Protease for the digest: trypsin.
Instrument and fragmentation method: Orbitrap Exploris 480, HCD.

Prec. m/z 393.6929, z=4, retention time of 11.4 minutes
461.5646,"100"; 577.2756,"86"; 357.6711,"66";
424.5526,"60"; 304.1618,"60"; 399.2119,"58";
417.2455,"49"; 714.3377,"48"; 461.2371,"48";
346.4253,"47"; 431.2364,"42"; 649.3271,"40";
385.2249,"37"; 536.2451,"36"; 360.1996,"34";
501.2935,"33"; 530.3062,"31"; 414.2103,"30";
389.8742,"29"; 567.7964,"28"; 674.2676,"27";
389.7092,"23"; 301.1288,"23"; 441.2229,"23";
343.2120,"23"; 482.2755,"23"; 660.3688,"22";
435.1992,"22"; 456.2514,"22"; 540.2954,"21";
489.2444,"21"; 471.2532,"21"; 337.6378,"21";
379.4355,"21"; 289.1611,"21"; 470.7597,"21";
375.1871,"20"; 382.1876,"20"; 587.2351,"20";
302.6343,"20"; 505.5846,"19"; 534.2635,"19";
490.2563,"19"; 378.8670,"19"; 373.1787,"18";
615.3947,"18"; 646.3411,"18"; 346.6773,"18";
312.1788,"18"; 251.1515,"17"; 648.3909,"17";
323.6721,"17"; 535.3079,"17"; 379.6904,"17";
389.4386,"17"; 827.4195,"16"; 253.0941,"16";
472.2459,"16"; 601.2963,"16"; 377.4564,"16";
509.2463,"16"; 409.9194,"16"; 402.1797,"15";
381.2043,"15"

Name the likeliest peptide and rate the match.
1. GDQHGHLIHC[+57.0215]LER (confident, 99%)

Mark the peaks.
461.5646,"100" [none]; 577.2756,"86" [y4]; 357.6711,"66" [y5(2+)];
424.5526,"60" [y10(3+)]; 304.1618,"60" [y2]; 399.2119,"58" [none];
417.2455,"49" [y3]; 714.3377,"48" [y5]; 461.2371,"48" [none];
346.4253,"47" [none]; 431.2364,"42" [none]; 649.3271,"40" [none];
385.2249,"37" [none]; 536.2451,"36" [none]; 360.1996,"34" [none];
501.2935,"33" [internal HLIH]; 530.3062,"31" [none]; 414.2103,"30" [y6(2+)];
389.8742,"29" [none]; 567.7964,"28" [y9(2+)]; 674.2676,"27" [none];
389.7092,"23" [none]; 301.1288,"23" [none]; 441.2229,"23" [none];
343.2120,"23" [none]; 482.2755,"23" [none]; 660.3688,"22" [none];
435.1992,"22" [none]; 456.2514,"22" [none]; 540.2954,"21" [none];
489.2444,"21" [b9-18(2+)]; 471.2532,"21" [none]; 337.6378,"21" [none];
379.4355,"21" [y12(4+)]; 289.1611,"21" [none]; 470.7597,"21" [y7(2+)];
375.1871,"20" [none]; 382.1876,"20" [none]; 587.2351,"20" [none];
302.6343,"20" [none]; 505.5846,"19" [y12(3+)]; 534.2635,"19" [none];
490.2563,"19" [none]; 378.8670,"19" [y9(3+)]; 373.1787,"18" [none];
615.3947,"18" [none]; 646.3411,"18" [none]; 346.6773,"18" [none];
312.1788,"18" [none]; 251.1515,"17" [none]; 648.3909,"17" [none];
323.6721,"17" [none]; 535.3079,"17" [none]; 379.6904,"17" [none];
389.4386,"17" [precursor-17(4+)]; 827.4195,"16" [y6]; 253.0941,"16" [none];
472.2459,"16" [none]; 601.2963,"16" [none]; 377.4564,"16" [none];
509.2463,"16" [none]; 409.9194,"16" [none]; 402.1797,"15" [none];
381.2043,"15" [none]